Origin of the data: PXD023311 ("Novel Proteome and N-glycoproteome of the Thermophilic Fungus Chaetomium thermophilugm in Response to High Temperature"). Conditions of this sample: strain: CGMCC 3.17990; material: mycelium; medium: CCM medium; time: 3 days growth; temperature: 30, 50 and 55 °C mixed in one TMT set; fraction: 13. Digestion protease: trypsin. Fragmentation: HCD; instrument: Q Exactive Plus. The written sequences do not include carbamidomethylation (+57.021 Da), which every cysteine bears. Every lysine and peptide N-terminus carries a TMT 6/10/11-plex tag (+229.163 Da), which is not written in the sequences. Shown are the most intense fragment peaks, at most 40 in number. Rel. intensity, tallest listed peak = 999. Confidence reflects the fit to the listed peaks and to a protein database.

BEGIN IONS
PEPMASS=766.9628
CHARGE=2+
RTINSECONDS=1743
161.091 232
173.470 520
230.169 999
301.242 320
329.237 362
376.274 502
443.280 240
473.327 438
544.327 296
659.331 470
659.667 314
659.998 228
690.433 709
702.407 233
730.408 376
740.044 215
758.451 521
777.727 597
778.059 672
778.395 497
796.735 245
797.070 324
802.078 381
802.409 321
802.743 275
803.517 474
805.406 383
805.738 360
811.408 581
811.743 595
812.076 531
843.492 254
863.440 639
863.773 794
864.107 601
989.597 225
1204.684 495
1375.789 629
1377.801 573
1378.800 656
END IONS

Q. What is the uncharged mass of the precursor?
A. Mass (neutral) 1531.911 Da, computed as (m/z − 1.00728) × 2.

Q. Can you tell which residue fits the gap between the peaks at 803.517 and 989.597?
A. The residue matching the gap of 186.080 is tryptophan (W), residue mass 186.079.

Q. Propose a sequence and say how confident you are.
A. VNTWISNLK [0.99]

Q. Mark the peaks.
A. {"y1": 376.274, "y4": 690.433, "y5": 803.517, "y6": 989.597, "y8": 1204.684, "b1": 329.237, "b2": 443.280, "b3": 544.327, "b4": 730.408, "b5": 843.492, "a1": 301.242, "a4": 702.407, "precursor-NH3++": 758.451, "intact tag": 230.169}

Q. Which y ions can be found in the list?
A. y1, y4, y5, y6 and y8.

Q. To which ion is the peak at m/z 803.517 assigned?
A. mz=803.517; ion=y5; description=the last 5 residues (ISNLK), charge 1+

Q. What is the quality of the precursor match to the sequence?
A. The error is -1.1 ppm, given a calculated m/z of 766.9637.

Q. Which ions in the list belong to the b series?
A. b1, b2, b3, b4 and b5.